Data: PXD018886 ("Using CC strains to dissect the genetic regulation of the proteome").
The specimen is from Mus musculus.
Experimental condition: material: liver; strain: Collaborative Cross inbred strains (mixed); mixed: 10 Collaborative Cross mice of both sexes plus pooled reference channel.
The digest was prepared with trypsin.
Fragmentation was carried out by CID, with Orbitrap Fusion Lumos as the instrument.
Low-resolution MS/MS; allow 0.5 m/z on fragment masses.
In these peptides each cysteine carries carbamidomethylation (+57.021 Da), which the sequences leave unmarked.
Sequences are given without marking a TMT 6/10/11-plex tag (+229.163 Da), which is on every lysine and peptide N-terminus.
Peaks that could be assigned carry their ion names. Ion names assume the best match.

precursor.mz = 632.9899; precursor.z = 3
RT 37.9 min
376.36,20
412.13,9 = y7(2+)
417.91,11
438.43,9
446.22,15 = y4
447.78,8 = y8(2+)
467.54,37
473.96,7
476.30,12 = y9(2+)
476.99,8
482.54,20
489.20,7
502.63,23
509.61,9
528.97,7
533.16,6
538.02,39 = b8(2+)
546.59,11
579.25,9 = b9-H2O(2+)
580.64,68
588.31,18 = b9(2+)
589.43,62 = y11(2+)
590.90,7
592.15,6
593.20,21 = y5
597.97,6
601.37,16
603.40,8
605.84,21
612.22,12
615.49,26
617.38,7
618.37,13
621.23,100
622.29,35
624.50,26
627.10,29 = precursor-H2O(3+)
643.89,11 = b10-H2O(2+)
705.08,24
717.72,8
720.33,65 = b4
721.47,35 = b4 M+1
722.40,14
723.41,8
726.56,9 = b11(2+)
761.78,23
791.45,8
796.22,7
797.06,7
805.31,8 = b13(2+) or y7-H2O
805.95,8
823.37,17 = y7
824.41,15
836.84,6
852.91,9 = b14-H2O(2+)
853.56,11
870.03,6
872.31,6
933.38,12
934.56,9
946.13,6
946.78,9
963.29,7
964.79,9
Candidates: {"FITEPEGATEM[Oxidation]GTLR": "high"}
Formula: C79[13C]4H134N19[15N]O28S
Monoisotopic mass: 1895.9502 Da
Explained intensity: 34%
Bonds covered: 7 of 14
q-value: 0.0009
Protein: Cingulin (Cgn, P59242)
Location: 16-30
Order taken from the database: F1-E4, P5-E6, G12-R15